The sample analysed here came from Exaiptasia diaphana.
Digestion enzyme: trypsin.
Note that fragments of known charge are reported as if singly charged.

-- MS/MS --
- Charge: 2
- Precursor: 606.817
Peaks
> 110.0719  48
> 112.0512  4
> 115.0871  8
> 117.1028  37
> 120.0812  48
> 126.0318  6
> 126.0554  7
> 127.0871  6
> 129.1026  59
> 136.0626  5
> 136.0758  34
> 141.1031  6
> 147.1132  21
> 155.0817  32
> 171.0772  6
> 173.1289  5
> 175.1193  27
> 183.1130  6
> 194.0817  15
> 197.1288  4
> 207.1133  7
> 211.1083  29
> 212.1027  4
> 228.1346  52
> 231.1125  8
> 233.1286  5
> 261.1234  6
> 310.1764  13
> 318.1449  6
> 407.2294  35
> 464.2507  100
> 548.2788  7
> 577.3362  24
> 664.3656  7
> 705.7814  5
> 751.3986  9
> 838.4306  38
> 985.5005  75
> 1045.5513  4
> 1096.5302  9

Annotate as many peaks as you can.
147.11: y1+ +K
310.18: y2+ +Y
407.23: y3+ +P
464.25: y4+ +G
577.34: y5+ +I
664.37: y6+ +S
751.40: y7+ +S
838.43: y8+ +S
985.50: y9+ +F
228.13: b2+ +VQ
129.10: y1-H2O+
1096.53: y10-NH3+
548.28: y10-H2O++
211.11: b2-NH3+
127.09: internal GP-CO
155.08: internal GP
233.13: internal PY-CO
261.12: internal PY
318.14: internal GPY
120.08: imm. F
136.08: imm. Y

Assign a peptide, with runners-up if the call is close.
VQFSSSIGPYK
Estimated confidence: 99%
Lower-ranked matches: none

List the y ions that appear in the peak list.
y1, y2, y3, y4, y5, y6, y7, y8 and y9.

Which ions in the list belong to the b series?
b2.